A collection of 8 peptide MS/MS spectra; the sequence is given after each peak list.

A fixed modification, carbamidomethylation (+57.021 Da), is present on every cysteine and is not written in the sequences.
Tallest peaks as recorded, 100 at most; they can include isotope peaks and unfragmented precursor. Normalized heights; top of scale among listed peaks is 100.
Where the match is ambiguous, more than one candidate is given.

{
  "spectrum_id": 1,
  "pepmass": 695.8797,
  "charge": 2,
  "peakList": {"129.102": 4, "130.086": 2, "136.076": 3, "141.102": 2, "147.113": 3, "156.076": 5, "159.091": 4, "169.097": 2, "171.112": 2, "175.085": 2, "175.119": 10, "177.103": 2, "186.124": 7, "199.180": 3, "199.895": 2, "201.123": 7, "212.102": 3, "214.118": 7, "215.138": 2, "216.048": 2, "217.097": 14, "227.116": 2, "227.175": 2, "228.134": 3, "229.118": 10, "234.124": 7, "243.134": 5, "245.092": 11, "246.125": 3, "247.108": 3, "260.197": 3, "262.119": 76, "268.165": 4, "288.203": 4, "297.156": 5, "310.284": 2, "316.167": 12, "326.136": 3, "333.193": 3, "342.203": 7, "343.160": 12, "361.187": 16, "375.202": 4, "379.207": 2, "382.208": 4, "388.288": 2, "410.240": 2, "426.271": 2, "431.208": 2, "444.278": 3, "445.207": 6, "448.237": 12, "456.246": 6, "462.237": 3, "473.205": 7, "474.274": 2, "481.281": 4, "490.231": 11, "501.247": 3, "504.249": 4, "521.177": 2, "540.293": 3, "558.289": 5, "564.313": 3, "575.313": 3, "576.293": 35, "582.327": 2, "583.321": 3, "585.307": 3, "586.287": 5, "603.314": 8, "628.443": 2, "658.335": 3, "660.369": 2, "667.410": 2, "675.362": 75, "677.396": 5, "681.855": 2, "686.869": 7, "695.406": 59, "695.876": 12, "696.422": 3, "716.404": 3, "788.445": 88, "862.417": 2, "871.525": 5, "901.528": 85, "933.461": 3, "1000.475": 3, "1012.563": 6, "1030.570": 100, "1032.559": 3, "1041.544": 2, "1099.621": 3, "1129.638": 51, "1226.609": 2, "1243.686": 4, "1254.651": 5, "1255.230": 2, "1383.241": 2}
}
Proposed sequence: FNVELIVQCIR
Estimated confidence: very high
Ion assignments: 175.119 = y1; 288.203 = y2; 448.237 = y3; 576.293 = y4; 675.362 = y5; 788.445 = y6; 901.528 = y7; 1030.570 = y8; 1129.638 = y9; 1243.686 = y10; 262.119 = b2; 361.187 = b3; 490.231 = b4; 603.314 = b5; 716.404 = b6; 431.208 = y3-NH3; 658.335 = y5-NH3; 1012.563 = y8-H2O; 245.092 = b2-NH3; 473.205 = b4-NH3; 585.307 = b5-H2O; 586.287 = b5-NH3; 234.124 = a2; 333.193 = a3; 462.237 = a4; 686.869 = precursor-H2O++; 695.876 = precursor++; 186.124 = internal-NV-CO; 199.180 = internal-LI-CO; 201.123 = internal-VE-CO; 214.118 = internal-NV; 215.138 = internal-EL-CO; 227.175 = internal-LI; 228.134 = internal-VQ; 229.118 = internal-VE; 243.134 = internal-EL; 342.203 = internal-VEL; 343.160 = internal-NVE; 456.246 = internal-NVEL; 501.247 = internal-IVQC

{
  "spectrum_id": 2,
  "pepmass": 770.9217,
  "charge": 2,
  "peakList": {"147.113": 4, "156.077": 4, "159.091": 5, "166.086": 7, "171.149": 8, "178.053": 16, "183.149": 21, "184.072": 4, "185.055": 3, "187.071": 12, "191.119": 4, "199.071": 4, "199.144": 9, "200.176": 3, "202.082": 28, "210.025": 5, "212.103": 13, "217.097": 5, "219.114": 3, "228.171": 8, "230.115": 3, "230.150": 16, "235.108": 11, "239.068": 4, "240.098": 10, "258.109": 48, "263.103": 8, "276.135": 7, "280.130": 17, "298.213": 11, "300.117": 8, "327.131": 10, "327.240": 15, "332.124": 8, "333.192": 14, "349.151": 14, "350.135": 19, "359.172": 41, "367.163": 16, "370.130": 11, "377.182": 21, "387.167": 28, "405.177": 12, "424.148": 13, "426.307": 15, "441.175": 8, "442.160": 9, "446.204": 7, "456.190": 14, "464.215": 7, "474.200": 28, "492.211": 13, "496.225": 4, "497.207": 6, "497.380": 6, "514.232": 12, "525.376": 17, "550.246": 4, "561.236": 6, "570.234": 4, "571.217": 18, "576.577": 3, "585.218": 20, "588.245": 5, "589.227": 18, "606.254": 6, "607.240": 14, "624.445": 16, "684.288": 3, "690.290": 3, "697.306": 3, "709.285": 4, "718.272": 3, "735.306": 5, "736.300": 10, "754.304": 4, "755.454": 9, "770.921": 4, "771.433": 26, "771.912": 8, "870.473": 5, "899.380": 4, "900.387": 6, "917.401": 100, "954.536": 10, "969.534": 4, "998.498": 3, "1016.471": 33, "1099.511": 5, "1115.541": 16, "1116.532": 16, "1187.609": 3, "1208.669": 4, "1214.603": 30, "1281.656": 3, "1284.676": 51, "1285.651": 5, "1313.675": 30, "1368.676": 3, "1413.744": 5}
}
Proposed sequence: KVVVVVPNEEDWK
Estimated confidence: very high
Ion assignments: 147.113 = y1; 333.192 = y2; 917.401 = y7; 1016.471 = y8; 1115.541 = y9; 1214.603 = y10; 1313.675 = y11; 228.171 = b2; 327.240 = b3; 426.307 = b4; 525.376 = b5; 624.445 = b6; 200.176 = a2; 497.380 = a5; 770.921 = precursor++; 298.213 = internal-VVV; 585.218 = internal-PNEED; 159.091 = imm W

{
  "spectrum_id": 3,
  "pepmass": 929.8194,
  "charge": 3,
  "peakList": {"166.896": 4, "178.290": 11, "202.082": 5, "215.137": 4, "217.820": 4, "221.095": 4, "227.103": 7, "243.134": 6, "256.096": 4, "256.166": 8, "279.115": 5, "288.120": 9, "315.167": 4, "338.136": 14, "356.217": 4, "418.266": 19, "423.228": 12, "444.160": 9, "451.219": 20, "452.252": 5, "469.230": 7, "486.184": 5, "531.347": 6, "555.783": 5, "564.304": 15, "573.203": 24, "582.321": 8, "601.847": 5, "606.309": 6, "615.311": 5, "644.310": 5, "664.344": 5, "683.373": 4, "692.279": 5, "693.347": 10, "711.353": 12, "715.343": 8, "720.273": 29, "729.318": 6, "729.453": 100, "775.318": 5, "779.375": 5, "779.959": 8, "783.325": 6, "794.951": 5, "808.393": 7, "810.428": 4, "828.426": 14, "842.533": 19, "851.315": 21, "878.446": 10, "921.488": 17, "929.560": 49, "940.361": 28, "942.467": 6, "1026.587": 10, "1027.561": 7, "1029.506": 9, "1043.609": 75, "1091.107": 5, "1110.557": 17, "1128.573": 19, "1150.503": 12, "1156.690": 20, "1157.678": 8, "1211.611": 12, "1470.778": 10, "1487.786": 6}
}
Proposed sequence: VGVLDCALNSVTADSEINSLPTISALK
Estimated confidence: very high
Ion assignments: 418.266 = y4; 531.347 = y5; 729.453 = y7; 842.533 = y8; 1043.609 = y10; 1156.690 = y11; 1487.786 = y14; 256.166 = b3; 644.310 = b6; 715.343 = b7; 828.426 = b8; 942.467 = b9; 1029.506 = b10; 1128.573 = b11; 356.217 = y7-H2O++; 1026.587 = y10-NH3; 1470.778 = y14-NH3; 810.428 = b8-H2O; 1110.557 = b11-H2O; 1211.611 = b12-H2O; 202.082 = internal-NS; 215.137 = internal-TI; 243.134 = internal-EI; 288.120 = internal-TAD; 315.167 = internal-LNS

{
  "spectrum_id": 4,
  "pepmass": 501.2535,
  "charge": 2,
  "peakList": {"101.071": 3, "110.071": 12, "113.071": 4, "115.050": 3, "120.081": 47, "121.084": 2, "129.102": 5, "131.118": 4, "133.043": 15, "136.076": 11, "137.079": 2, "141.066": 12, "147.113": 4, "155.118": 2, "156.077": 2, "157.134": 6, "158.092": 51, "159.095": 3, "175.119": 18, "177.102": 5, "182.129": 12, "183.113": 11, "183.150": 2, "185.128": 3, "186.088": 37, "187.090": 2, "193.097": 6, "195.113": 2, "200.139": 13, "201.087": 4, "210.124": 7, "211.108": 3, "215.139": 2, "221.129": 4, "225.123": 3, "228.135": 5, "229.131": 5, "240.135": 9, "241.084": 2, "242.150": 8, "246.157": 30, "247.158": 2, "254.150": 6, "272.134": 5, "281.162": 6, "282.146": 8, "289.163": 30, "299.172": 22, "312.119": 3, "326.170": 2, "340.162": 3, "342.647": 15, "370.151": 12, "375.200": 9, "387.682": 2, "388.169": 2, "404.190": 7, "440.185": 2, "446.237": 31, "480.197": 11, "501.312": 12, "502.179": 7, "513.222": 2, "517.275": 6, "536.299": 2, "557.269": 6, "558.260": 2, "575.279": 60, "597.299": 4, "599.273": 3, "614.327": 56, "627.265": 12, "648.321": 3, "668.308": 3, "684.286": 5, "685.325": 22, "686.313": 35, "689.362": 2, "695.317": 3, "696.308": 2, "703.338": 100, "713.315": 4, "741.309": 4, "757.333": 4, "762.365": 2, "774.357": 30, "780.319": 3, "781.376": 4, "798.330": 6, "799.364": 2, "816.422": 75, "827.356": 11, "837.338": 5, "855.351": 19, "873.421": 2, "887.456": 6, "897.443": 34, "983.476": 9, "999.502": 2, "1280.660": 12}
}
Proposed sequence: NALQEAEAR
Estimated confidence: very high
Ion assignments: 175.119 = y1; 246.157 = y2; 375.200 = y3; 446.237 = y4; 575.279 = y5; 703.338 = y6; 816.422 = y7; 887.456 = y8; 186.088 = b2; 299.172 = b3; 229.131 = y2-NH3; 557.269 = y5-H2O; 685.325 = y6-H2O; 686.313 = y6-NH3; 281.162 = b3-H2O; 282.146 = b3-NH3; 158.092 = a2; 157.134 = internal-AL-CO; 185.128 = internal-AL; 201.087 = internal-EA; 242.150 = internal-LQ; 101.071 = imm Q; 159.095 = a2 isotope; 187.090 = b2 isotope; 247.158 = y2 isotope

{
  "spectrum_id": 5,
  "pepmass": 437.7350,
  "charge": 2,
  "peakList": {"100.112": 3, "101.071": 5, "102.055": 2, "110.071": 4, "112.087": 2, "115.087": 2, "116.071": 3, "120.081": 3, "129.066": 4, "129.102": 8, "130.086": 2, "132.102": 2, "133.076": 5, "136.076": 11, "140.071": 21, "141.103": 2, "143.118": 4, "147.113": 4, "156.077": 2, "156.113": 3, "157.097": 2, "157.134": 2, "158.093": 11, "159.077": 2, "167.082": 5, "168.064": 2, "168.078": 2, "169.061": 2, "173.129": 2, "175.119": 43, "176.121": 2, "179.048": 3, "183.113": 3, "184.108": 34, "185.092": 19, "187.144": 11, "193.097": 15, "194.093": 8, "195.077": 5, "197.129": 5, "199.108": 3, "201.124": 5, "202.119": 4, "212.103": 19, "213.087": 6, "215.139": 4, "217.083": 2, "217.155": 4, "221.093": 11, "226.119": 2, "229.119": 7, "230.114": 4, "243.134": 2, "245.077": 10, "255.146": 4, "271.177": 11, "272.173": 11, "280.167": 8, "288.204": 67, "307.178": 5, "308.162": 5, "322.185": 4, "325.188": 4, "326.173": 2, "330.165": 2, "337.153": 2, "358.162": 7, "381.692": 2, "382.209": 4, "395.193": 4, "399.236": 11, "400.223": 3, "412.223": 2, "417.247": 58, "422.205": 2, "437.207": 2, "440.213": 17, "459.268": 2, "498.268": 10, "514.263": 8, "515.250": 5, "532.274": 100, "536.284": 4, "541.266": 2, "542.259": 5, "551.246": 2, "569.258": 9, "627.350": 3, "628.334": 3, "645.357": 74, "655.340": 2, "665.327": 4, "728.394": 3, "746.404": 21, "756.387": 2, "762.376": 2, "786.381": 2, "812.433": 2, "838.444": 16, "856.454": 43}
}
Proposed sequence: QTLDELR
Estimated confidence: very high
Ion assignments: 175.119 = y1; 288.204 = y2; 417.247 = y3; 532.274 = y4; 645.357 = y5; 746.404 = y6; 230.114 = b2; 158.093 = y1-NH3; 271.177 = y2-NH3; 399.236 = y3-H2O; 400.223 = y3-NH3; 514.263 = y4-H2O; 515.250 = y4-NH3; 627.350 = y5-H2O; 628.334 = y5-NH3; 728.394 = y6-H2O; 212.103 = b2-H2O; 213.087 = b2-NH3; 325.188 = b3-H2O; 326.173 = b3-NH3; 440.213 = b4-H2O; 569.258 = b5-H2O; 101.071 = a1; 202.119 = a2; 187.144 = internal-TL-CO; 197.129 = internal-TL-H2O; 201.124 = internal-LD-CO; 215.139 = internal-TL; 217.083 = internal-DE-CO; 229.119 = internal-LD; 243.134 = internal-EL; 245.077 = internal-DE; 330.165 = internal-TLD; 358.162 = internal-LDE; 102.055 = imm E; 112.087 = imm R-NH3; 176.121 = y1 isotope

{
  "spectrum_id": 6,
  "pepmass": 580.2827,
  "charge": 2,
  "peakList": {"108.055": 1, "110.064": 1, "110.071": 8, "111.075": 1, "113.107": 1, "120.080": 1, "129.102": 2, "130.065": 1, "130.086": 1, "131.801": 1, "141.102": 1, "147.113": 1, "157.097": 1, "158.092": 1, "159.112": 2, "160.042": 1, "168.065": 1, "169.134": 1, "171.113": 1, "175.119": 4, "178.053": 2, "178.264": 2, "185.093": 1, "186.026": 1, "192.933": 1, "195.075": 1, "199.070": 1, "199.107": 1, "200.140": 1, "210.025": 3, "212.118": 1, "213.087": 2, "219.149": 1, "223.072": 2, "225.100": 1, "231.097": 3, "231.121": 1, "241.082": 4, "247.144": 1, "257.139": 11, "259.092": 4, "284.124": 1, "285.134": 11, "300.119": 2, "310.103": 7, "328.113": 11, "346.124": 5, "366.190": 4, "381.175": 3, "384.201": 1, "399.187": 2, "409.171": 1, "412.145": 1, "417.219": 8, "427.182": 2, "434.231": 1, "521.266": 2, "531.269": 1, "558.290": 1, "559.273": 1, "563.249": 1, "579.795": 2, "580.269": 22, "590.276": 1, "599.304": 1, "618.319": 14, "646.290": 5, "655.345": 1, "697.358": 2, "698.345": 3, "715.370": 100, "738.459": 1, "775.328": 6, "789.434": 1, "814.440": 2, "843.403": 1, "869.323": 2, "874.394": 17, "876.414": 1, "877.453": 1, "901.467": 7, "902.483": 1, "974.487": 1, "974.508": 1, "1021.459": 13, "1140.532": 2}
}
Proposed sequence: EESVPPSSTAR
Estimated confidence: very high
Ion assignments: 175.119 = y1; 434.231 = y4; 521.266 = y5; 618.319 = y6; 715.370 = y7; 814.440 = y8; 901.467 = y9; 259.092 = b2; 346.124 = b3; 158.092 = y1-NH3; 697.358 = y7-H2O; 698.345 = y7-NH3; 241.082 = b2-H2O; 328.113 = b3-H2O; 427.182 = b4-H2O; 231.097 = a2; 157.097 = internal-PS-CO; 185.093 = internal-PS

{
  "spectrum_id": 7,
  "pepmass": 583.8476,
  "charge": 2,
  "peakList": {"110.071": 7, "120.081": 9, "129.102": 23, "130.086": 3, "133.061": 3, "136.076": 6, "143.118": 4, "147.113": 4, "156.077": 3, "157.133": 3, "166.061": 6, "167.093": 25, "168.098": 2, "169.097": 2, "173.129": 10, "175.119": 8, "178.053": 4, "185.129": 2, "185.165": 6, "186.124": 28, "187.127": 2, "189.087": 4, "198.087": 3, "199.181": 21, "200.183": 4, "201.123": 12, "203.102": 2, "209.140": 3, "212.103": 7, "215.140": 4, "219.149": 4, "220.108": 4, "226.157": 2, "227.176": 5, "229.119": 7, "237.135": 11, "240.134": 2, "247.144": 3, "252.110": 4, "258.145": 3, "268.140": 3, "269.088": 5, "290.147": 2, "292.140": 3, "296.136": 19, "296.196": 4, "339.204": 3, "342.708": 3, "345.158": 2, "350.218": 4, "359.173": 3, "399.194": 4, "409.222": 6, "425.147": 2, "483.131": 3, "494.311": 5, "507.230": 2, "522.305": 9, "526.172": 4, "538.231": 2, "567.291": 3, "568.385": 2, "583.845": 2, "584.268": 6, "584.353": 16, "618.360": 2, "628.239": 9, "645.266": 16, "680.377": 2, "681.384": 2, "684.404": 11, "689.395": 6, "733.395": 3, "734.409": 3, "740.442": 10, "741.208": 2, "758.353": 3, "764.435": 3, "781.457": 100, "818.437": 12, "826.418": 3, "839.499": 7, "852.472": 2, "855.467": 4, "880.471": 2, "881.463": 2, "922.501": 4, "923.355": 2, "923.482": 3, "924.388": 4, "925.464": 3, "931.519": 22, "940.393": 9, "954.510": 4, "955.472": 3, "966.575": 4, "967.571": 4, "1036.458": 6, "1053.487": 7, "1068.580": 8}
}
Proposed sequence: SLGKPPTLPTR
Estimated confidence: high
Ion assignments: 175.119 = y1; 684.404 = y6; 342.708 = y6++; 781.457 = y7; 966.575 = y9; 201.123 = b2; 258.145 = b3; 764.435 = y7-NH3; 240.134 = b3-H2O; 173.129 = a2; 583.845 = precursor++; 967.571 = y9 isotope

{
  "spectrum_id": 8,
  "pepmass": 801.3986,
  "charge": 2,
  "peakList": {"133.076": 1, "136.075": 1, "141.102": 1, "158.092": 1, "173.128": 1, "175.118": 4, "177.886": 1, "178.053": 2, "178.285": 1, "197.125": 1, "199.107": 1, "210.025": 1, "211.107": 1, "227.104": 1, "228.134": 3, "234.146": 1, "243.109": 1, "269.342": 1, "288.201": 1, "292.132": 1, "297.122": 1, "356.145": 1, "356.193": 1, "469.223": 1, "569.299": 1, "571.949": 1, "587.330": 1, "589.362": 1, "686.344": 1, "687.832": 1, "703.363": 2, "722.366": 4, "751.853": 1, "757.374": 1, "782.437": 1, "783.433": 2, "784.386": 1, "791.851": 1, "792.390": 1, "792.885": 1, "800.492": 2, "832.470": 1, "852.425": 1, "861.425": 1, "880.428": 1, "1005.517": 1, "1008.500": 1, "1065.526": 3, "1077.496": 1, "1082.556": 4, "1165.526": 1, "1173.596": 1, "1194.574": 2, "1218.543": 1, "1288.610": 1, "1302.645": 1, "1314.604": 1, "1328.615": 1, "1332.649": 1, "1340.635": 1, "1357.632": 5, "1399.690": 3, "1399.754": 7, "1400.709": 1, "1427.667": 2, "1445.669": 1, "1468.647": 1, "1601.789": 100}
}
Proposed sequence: VQYEGFRPGMYVR
Estimated confidence: high
Ion assignments: 175.118 = y1; 722.366 = y6; 1082.556 = y9; 687.832 = y11++; 228.134 = b2; 880.428 = b7; 1328.615 = b11; 1427.667 = b12; 158.092 = y1-NH3; 1008.500 = y8-NH3; 1065.526 = y9-NH3; 1194.574 = y10-NH3; 1357.632 = y11-NH3; 211.107 = b2-NH3; 792.390 = precursor-H2O++; 1601.789 = precursor; 136.075 = imm Y; 792.885 = precursor-H2O++ isotope

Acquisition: The sample was prepared from Mus musculus. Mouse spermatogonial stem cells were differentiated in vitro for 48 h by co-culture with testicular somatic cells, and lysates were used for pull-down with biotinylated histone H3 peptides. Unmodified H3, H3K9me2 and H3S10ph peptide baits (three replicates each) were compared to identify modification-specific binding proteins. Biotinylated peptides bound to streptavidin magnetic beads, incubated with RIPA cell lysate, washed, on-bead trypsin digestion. Enzymatic digestion was performed using trypsin. The spectra were recorded on Orbitrap Fusion Lumos. Fragment m/z values are singly charged equivalents where a charge could be assigned, and as recorded otherwise.